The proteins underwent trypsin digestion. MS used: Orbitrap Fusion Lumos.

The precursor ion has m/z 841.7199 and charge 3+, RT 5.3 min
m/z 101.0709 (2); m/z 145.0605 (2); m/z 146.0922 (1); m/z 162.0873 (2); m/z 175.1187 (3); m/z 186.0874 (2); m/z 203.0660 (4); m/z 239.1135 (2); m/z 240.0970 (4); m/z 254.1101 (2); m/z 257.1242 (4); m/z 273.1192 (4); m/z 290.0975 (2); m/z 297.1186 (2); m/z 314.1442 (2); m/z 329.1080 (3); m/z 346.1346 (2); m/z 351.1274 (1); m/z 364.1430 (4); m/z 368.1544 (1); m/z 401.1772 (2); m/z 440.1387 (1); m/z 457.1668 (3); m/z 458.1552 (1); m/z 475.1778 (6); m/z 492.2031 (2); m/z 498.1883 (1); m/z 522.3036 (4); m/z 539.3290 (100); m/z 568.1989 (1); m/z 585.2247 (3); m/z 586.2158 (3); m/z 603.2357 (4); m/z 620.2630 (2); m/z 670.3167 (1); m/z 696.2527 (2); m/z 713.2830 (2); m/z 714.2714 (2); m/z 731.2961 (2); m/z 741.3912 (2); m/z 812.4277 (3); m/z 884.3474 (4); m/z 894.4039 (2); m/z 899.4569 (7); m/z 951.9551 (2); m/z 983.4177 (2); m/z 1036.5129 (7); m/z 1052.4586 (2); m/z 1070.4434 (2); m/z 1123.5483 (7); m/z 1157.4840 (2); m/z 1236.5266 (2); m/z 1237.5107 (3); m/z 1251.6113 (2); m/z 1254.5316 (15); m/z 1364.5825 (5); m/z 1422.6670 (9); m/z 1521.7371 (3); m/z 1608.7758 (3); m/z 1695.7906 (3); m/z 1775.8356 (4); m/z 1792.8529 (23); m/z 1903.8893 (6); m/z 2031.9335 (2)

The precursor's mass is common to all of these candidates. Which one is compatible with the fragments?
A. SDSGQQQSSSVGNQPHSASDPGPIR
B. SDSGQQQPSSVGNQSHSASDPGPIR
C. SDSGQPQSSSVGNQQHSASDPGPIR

B = SDSGQQQPSSVGNQSHSASDPGPIR.

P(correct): 99%
Fragment assignments: 101.0709 -> imm. Q, 145.0605 -> internal-SG, 175.1187 -> y1, 186.0874 -> internal-GQ, 203.0660 -> b2, 257.1242 -> internal-QQ, 273.1192 -> internal-SGQ, 290.0975 -> b3, 314.1442 -> internal-GQQ, 329.1080 -> b4-18, 401.1772 -> internal-SGQQ, 457.1668 -> b5-18, 458.1552 -> b5-17, 475.1778 -> b5, 522.3036 -> y5-17, 539.3290 -> y5, 585.2247 -> b6-18, 603.2357 -> b6, 713.2830 -> b7-18, 714.2714 -> b7-17, 731.2961 -> b7, 741.3912 -> y7, 812.4277 -> y8, 899.4569 -> y9, 951.9551 -> y19-18^2+, 1036.5129 -> y10, 1123.5483 -> y11, 1251.6113 -> y12, 1254.5316 -> b13-18, 1422.6670 -> y14, 1521.7371 -> y15, 1608.7758 -> y16, 1695.7906 -> y17, 1775.8356 -> y18-17, 1792.8529 -> y18, 1903.8893 -> y19-17, 2031.9335 -> y20-17